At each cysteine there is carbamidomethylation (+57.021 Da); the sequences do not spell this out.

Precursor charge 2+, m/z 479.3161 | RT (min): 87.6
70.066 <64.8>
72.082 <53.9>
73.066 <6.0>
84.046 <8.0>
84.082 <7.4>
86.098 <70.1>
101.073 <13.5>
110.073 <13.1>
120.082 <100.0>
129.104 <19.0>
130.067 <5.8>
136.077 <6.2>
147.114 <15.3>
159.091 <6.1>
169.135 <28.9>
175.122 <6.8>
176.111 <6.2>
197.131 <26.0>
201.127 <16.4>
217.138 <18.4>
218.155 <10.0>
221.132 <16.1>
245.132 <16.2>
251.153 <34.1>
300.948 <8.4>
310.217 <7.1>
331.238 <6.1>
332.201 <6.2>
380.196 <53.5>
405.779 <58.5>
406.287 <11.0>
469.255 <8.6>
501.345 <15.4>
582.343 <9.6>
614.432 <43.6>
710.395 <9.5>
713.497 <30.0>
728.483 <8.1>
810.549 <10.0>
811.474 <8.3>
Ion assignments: 70.066 [P immonium], 72.082 [V immonium], 84.082 [K-NH3 immonium], 86.098 [L/I immonium], 120.082 [F immonium], 129.104 [y1-H2O], 147.114 [y1], 169.135 [int. PV-CO], 197.131 [int. PV], 201.127 [y2-NH3], 217.138 [a2], 218.155 [y2], 245.132 [b2], 310.217 [int. PVL], 331.238 [y3], 405.779 [y8 2+], 501.345 [y5], 614.432 [y6], 713.497 [y7], 810.549 [y8]
Peptide call: FPVLVALAK (0.99)
PTMs: none
Calculated monoisotopic mass: 956.6059 Da
Precursor mass error: +12.3 ppm
Backbone bonds with an ion: 7 of 8
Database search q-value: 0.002
Termini: one end was not made by the enzyme
Order not shown by the fragments: V5-A6

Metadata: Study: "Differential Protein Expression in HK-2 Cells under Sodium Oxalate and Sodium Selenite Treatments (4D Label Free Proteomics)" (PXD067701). The sample was taken from Homo sapiens. Experimental condition: strain: HK-2; material: cells; treatment: sodium oxalate. Proteins were subjected to digestion with trypsin. How were the spectra acquired? On Q Exactive, using HCD.